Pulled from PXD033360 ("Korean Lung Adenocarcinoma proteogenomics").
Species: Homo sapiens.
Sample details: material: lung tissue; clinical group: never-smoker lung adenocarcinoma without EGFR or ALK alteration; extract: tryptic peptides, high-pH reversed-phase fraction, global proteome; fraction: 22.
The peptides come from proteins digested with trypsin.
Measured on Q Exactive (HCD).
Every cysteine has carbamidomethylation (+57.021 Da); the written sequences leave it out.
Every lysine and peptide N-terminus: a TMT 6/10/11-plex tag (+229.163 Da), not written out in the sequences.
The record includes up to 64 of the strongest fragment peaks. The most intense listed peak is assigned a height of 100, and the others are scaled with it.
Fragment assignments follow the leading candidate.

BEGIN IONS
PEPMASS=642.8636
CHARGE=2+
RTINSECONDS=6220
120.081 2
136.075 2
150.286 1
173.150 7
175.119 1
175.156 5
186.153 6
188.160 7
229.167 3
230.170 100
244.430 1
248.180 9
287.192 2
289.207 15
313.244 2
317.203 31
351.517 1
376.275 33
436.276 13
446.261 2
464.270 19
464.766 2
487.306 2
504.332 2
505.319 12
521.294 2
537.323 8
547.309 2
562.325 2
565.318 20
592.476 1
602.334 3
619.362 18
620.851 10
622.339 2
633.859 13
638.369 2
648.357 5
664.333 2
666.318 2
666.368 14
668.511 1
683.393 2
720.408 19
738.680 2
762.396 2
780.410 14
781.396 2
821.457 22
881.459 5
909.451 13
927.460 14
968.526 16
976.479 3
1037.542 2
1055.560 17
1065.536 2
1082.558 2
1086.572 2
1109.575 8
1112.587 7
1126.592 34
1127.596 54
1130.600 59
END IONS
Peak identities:
y1	376.275
y2	505.319
y3	619.362
y4	720.408
y5	821.457
y6	968.526
b1	317.203
b2	464.270
b3	565.318
b4	666.368
b5	780.410
b6	909.451
y2-H2O	487.306
y3-NH3	602.334
b2-H2O	446.261
b3-H2O	547.309
b4-H2O	648.357
b5-H2O	762.396
a1	289.207
a2	436.276
a3	537.323
a4	638.369
a6	881.459
prec-H2O 2+	633.859
immonium F	120.081
tag ion	230.170
Interpretation: SFTTNEK (99%)
Modifications: only the fixed ones | Formula: C51[13C]8H95N11[15N]2O18 | Calculated monoisotopic mass: 1283.7127 Da | Intensity explained: 59% | Bond coverage: 6 of 6 | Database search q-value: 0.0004 | Protein match: Tripartite motif-containing protein 29 (TRIM29, Q14134) | Organism: Homo sapiens | Neutral mass: 1283.713 Da | Stretches of unproven order: none